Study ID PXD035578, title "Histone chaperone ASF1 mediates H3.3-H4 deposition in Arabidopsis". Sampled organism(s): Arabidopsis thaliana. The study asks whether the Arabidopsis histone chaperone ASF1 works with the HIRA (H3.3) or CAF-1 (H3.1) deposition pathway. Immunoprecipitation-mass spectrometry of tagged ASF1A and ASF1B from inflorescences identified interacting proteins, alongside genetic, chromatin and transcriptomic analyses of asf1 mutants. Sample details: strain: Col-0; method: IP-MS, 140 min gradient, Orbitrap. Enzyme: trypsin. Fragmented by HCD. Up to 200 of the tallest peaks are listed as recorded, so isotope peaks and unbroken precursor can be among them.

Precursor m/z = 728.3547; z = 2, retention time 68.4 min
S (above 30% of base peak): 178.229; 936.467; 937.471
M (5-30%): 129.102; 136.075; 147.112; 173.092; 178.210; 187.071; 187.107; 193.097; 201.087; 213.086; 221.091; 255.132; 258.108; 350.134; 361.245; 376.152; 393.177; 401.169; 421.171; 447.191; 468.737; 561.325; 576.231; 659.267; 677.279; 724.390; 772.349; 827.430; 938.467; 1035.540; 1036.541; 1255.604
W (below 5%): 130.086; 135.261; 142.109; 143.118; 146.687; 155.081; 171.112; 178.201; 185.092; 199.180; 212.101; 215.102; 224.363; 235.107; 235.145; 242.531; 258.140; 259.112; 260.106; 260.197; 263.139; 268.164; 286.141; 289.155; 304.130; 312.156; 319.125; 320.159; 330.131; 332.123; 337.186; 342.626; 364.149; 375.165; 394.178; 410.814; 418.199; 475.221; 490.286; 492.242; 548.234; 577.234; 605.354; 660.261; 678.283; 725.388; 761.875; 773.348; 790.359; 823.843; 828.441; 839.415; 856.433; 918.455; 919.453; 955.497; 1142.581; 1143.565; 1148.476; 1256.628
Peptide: AEGYVPDYAETIK [high]
Formula: C66H98N14O23; Theoretical neutral mass: 1454.6929 Da; Matched intensity: 55%; Bond coverage: 11 of 12; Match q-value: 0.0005; Precursor neutral mass: 1454.695 Da
Fragment annotation: y1+ 147.112, y2+ 260.197, y3+ 361.245, y4+ 490.286, y5+ 561.325, y6+ 724.390, y7+ 839.415, y8+ 936.467, y8++ 468.737, y9+ 1035.540, b2+ 201.087, b3+ 258.108, b4+ 421.171, y1-H2O+ 129.102, y1-NH3+ 130.086, y8-H2O+ 918.455, a2+ 173.092, a4+ 393.177, int. VPD 312.156, int. GYV 320.159, int. EGY-H2O 332.123, int. EGY 350.134, int. YAE 364.149, int. PDY 376.152, int. YVPD 475.221, int. PDYAE 576.231, int. PDYAET 677.279, imm Y 136.075, b3+ isotope 259.112, a4+ isotope 394.178, int. PDYAE isotope 577.234, int. PDYAET isotope 678.283, y6+ isotope 725.388, y8-H2O+ isotope 919.453, y8+ isotope 937.471, y8+ 2nd isotope 938.467, y9+ isotope 1036.541